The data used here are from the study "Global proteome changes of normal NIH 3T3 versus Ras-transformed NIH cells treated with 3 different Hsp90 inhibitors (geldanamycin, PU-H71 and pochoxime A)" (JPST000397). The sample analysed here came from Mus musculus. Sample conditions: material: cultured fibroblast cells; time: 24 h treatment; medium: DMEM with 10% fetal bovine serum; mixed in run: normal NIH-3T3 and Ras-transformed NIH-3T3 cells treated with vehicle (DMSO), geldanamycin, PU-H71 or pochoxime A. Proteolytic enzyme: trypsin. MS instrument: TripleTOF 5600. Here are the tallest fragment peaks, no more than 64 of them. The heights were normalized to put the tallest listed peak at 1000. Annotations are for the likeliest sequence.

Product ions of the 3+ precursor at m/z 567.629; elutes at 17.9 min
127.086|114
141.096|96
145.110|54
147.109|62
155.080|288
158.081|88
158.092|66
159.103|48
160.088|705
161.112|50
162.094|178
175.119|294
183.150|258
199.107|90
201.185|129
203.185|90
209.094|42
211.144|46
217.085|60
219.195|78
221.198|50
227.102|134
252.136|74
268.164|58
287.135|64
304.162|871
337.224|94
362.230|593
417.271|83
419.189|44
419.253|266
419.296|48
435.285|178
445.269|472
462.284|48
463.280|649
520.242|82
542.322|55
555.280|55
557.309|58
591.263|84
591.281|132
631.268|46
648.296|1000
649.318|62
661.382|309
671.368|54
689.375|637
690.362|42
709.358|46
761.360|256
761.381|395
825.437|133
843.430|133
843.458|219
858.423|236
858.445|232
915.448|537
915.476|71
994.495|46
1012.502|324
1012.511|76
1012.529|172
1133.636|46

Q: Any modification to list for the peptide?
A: Yes: an iTRAQ 8-plex tag on the N-terminus.

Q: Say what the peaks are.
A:
175.12 → y1
304.16 → y2
419.19 → y3
520.24 → y4
591.28 → y5
648.30 → y6
761.38 → y7
858.42 → y8
915.45 → y9
1012.50 → y10
362.23 → b1
463.28 → b2
689.38 → b4
843.46 → b6
158.09 → y1-NH3
287.14 → y2-NH3
631.27 → y6-NH3
994.50 → y10-H2O
445.27 → b2-H2O
542.32 → b3-H2O
671.37 → b4-H2O
825.44 → b6-H2O
435.29 → a2
661.38 → a4
127.09 → internal PG-CO
155.08 → internal PG
183.15 → internal PL-CO
199.11 → internal TP
209.09 → internal PE-H2O
211.14 → internal PL
217.09 → internal TD
227.10 → internal PE
252.14 → internal PGP
268.16 → internal GPL
555.28 → internal PLGATD

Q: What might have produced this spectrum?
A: (+304.21)-GTPEPGPLGATDER, firm, 99%

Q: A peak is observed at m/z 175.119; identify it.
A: m/z 175.119 is due to y1, that is, the last residue (R), charge 1+.

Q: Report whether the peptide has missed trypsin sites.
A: Missed sites: 0.

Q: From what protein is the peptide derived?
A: Aspartyl aminopeptidase (Dnpep, Q9Z2W0), residues 200 to 213; it is shared, with other genes numbering 1.

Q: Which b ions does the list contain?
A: b1, b2, b4 and b6.